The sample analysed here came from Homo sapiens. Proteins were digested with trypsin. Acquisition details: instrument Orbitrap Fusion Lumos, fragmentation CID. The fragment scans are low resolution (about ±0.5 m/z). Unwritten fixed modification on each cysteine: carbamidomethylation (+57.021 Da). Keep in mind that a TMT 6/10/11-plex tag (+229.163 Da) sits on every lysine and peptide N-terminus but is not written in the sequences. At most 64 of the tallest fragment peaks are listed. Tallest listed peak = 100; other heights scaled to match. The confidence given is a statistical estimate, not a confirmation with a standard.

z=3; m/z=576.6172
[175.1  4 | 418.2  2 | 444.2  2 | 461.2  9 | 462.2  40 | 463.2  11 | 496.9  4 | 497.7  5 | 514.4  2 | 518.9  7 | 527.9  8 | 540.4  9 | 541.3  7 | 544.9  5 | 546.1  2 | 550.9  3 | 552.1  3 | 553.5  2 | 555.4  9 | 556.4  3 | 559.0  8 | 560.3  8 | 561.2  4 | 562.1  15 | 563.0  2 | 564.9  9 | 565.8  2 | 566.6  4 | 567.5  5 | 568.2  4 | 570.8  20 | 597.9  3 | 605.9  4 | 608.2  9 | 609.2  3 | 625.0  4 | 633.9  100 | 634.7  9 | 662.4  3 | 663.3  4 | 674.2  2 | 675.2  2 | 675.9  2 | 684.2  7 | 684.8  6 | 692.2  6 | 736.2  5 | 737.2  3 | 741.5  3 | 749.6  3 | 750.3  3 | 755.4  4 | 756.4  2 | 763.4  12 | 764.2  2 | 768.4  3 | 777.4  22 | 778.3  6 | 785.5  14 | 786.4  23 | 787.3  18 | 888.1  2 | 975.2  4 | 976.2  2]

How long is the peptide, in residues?
Number of residues: 13.

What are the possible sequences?
1) GSSFQSGRDDTWR - very strong

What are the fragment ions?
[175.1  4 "y(1)" | 418.2  2 "?" | 444.2  2 "?" | 461.2  9 "b(3)" | 462.2  40 "y(3)" | 463.2  11 "y(3) 13C" | 496.9  4 "?" | 497.7  5 "?" | 514.4  2 "?" | 518.9  7 "b(8)^2" | 527.9  8 "?" | 540.4  9 "?" | 541.3  7 "?" | 544.9  5 "?" | 546.1  2 "?" | 550.9  3 "?" | 552.1  3 "?" | 553.5  2 "?" | 555.4  9 "?" | 556.4  3 "?" | 559.0  8 "?" | 560.3  8 "?" | 561.2  4 "?" | 562.1  15 "?" | 563.0  2 "?" | 564.9  9 "?" | 565.8  2 "?" | 566.6  4 "?" | 567.5  5 "?" | 568.2  4 "?" | 570.8  20 "parent-18^3" | 597.9  3 "?" | 605.9  4 "?" | 608.2  9 "b(4)" | 609.2  3 "b(4) 13C" | 625.0  4 "?" | 633.9  100 "b(10)^2" | 634.7  9 "?" | 662.4  3 "?" | 663.3  4 "?" | 674.2  2 "y(5)-18" | 675.2  2 "?" | 675.9  2 "?" | 684.2  7 "?" | 684.8  6 "?" | 692.2  6 "y(5)" | 736.2  5 "b(5)" | 737.2  3 "?" | 741.5  3 "?" | 749.6  3 "?" | 750.3  3 "?" | 755.4  4 "?" | 756.4  2 "?" | 763.4  12 "?" | 764.2  2 "?" | 768.4  3 "?" | 777.4  22 "b(12)^2" | 778.3  6 "?" | 785.5  14 "?" | 786.4  23 "?" | 787.3  18 "?" | 888.1  2 "?" | 975.2  4 "?" | 976.2  2 "?"]

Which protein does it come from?
Exocyst complex component 2 (EXOC2, Q96KP1), residues 430 to 442.

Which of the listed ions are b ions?
b3, b4, b5, b8, b10 and b12.

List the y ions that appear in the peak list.
y1, y3 and y5.